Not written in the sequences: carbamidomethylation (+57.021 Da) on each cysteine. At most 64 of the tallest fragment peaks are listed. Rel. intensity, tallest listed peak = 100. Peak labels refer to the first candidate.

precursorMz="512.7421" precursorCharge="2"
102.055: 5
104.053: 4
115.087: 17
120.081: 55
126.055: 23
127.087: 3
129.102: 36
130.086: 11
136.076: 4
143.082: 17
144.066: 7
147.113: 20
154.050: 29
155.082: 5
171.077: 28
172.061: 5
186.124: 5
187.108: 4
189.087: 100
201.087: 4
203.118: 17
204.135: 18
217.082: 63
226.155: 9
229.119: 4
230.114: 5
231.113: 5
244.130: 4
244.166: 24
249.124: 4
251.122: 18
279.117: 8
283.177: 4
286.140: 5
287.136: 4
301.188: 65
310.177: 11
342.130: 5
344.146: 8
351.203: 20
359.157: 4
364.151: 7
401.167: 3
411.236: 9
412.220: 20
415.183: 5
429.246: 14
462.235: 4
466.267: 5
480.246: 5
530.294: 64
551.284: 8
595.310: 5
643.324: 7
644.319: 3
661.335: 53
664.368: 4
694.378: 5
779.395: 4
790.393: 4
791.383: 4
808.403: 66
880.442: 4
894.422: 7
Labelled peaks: 147.11: y1 | 244.17: y2 | 301.19: y3 | 429.25: y4 | 530.29: y5 | 661.34: y6 | 808.40: y7 | 217.08: b2 | 364.15: b3 | 129.10: y1-H2O | 130.09: y1-NH3 | 226.16: y2-H2O | 283.18: y3-H2O | 411.24: y4-H2O | 412.22: y4-NH3 | 643.32: y6-H2O | 790.39: y7-H2O | 791.38: y7-NH3 | 189.09: a2 | 127.09: int(GP-CO) | 155.08: int(GP) | 230.11: int(TQ) | 251.12: int(FM-CO) | 279.12: int(FM) | 287.14: int(TQG) | 102.06: imm. E | 104.05: imm. M | 120.08: imm. F
Match: SEFMTQGPK
Confidence: high
Modifications: none; Formula: C44H69N11O15S; Precursor error: +0.1 ppm; Matched intensity: 69%; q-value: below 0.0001; Precursor neutral mass: 1023.470 Da; Residues whose order the peaks leave open: S1-E2
Probably co-isolated: AAADVEGVYK (2+), giving 143.08: b2 | 310.18: y2 | 466.27: y4 | 595.31: y5 | 694.38: y6 | 880.44: y8

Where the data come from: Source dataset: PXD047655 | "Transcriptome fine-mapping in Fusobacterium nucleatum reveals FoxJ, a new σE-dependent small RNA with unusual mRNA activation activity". organism=Fusobacterium nucleatum subsp. nucleatum ATCC 23726. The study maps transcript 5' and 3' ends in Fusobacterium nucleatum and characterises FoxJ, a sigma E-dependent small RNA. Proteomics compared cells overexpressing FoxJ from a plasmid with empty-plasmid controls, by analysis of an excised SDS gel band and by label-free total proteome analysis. Conditions of this sample: strain: ATCC 23726; material: cells; genome: NZ_CP028109.1. The peptides come from proteins digested with trypsin. Which instrument and fragmentation? Orbitrap Fusion and HCD.